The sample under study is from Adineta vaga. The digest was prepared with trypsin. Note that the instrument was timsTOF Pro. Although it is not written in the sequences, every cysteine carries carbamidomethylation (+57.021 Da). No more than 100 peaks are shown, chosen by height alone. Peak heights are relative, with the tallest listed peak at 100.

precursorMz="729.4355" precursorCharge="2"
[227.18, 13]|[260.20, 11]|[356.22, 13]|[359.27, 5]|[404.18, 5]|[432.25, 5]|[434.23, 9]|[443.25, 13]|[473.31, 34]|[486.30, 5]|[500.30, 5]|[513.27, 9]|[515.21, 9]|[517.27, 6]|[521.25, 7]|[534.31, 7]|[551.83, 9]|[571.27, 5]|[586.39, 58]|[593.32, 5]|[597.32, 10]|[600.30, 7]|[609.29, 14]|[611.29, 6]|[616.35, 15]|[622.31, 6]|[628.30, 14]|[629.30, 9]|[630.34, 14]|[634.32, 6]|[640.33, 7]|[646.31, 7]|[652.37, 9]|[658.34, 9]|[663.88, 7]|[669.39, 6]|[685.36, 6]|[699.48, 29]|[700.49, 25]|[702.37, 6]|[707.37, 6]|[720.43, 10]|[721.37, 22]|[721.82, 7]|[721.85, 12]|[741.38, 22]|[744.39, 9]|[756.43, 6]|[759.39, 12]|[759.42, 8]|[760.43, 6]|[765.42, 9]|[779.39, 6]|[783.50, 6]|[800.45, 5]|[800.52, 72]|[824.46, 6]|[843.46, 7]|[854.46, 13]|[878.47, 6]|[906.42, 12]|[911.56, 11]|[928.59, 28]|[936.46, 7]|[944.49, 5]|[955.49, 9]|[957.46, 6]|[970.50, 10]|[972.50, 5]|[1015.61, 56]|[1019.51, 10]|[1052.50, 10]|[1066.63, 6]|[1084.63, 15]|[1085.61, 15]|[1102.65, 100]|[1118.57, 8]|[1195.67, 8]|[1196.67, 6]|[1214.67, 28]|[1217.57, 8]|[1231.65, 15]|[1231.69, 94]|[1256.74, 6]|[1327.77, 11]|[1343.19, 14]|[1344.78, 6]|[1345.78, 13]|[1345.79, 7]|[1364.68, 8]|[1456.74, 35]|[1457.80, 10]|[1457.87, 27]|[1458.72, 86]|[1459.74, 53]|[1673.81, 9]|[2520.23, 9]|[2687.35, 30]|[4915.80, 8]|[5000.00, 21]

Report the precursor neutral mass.
1456.856 Da, from (m/z − 1.00728) × 2.

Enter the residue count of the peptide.
13 residues long.

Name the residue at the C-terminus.
K, that is, lysine.

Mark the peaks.
  260.20 y2
  359.27 y3
  473.31 y4
  586.39 y5
  699.48 y6
  800.52 y7
  928.59 y8
  1015.61 y9
  1102.65 y10
  551.83 y10++
  1231.69 y11
  616.35 y11++
  1344.78 y12
  227.18 b2
  356.22 b3
  443.25 b4
  658.34 b6
  759.39 b7
  783.50 y7-NH3
  911.56 y8-NH3
  1084.63 y10-H2O
  1085.61 y10-NH3
  1214.67 y11-NH3
  1327.77 y12-NH3
  663.88 y12-H2O++
  640.33 b6-H2O
  741.38 b7-H2O
  854.46 b8-H2O
  720.43 parent-H2O++
  1457.87 parent
  404.18 int(SSQT)
  700.49 y6 13C
  1345.79 y12 13C

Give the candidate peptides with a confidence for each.
ILESSQTLLNVLK, high, 99%

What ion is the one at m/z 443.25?
At m/z 443.25: b4, corresponding to the first 4 residues (ILES), charge 1+.

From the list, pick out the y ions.
y2, y3, y4, y5, y6, y7, y8, y9, y10, y11 and y12.

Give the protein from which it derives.
Sjoegren syndrome nuclear autoantigen 1 (EDS130_LOCUS3325, A0A813QR82, Adineta ricciae), residues 85 to 97 (shared; other genes: 7).

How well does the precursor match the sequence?
Taking 729.4323 as the calculated m/z, the error equals +4.4 ppm.